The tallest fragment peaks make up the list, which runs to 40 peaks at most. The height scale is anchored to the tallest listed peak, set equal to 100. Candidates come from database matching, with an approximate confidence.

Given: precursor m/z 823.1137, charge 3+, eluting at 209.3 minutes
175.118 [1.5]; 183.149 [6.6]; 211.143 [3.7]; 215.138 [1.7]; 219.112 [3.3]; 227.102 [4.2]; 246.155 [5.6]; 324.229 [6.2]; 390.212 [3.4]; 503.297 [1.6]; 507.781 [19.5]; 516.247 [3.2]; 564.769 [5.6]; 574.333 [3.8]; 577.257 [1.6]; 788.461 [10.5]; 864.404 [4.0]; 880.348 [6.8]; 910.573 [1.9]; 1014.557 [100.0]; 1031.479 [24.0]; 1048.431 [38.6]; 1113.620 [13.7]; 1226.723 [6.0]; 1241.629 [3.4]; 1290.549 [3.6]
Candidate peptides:
1. VAMASEGLSGQPLLVPETLALSQR - probable
Elemental formula: C107H183N29O35S; Mass error: +1.6 ppm; Cleavages seen: 9 of 23; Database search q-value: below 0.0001; From protein: DNA mismatch repair protein MutL (mutL, Q88DD1); Protein's organism: Pseudomonas putida; Measured neutral mass: 2466.319 Da; Order not fixed by the main ion series: V1-Q11, P12-L13, P16-E17, T18-L19, S22-Q23
Assigned peaks: 175.118 [y(1)], 390.212 [y(3)], 503.297 [y(4)], 574.333 [y(5)], 788.461 [y(7)], 1014.557 [y(9)], 507.781 [y(9)^2], 1113.620 [y(10)], 1226.723 [y(11)], 1031.479 [b(11)], 1241.629 [b(13)], 183.149 [int. PL-CO], 211.143 [int. PL], 215.138 [int. TL], 227.102 [int. PE], 324.229 [int. PLL]

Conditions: Species of origin: Pseudomonas putida KT2440. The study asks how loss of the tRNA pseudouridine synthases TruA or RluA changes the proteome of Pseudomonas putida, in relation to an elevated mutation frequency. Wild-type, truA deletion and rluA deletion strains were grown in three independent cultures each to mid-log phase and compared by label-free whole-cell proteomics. Experimental condition: strain: PaW85 (KT2440 isogenic); material: whole cells; genotype: rluA deletion; medium: M9 glucose + casamino acids; time: mid-log phase. Digestion enzyme: trypsin. The mass spectrometer was LTQ Orbitrap XL.